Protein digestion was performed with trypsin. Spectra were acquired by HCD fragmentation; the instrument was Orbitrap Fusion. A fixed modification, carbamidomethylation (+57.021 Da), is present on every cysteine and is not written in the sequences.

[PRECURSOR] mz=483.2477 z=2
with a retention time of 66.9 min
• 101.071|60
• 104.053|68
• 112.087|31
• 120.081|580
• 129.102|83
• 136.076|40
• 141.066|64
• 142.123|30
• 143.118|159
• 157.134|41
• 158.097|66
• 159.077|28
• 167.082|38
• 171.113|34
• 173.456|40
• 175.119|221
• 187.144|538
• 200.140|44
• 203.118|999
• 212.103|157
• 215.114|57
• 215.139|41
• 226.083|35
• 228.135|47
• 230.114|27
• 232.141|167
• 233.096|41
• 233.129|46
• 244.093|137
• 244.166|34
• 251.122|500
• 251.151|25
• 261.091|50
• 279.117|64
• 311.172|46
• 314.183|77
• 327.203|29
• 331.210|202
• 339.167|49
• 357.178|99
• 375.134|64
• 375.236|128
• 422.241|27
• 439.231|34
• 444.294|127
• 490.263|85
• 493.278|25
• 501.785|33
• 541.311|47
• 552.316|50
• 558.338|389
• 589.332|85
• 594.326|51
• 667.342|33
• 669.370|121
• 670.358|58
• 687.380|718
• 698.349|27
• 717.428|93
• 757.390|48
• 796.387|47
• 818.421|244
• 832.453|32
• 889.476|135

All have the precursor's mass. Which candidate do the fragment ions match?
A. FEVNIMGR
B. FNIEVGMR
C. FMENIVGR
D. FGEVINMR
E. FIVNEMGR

Best fit: C

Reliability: 0.99
What each peak is: 104.05 [imm(M)] | 112.09 [imm(R-NH3)] | 120.08 [imm(F)] | 175.12 [y1] | 200.14 [internal-NI-CO] | 215.11 [y2-NH3] | 226.08 [internal-EN-H2O] | 228.14 [internal-NI] | 232.14 [y2] | 233.10 [internal-ME-CO] | 244.09 [internal-EN] | 251.12 [a2] | 261.09 [internal-ME] | 279.12 [b2] | 314.18 [y3-NH3] | 327.20 [internal-NIV] | 331.21 [y3] | 339.17 [internal-ENI-H2O] | 357.18 [internal-ENI] | 375.13 [internal-MEN] | 444.29 [y4] | 541.31 [y5-NH3] | 558.34 [y5] | 669.37 [y6-H2O] | 670.36 [y6-NH3] | 687.38 [y6] | 818.42 [y7]
Another precursor seems to contribute: TLGTALGDKVDISR [z=3] - 215.14 [b2] | 375.24 [y3] | 490.26 [y4] | 589.33 [y5] | 717.43 [y6] | 832.45 [y7] | 889.48 [y8]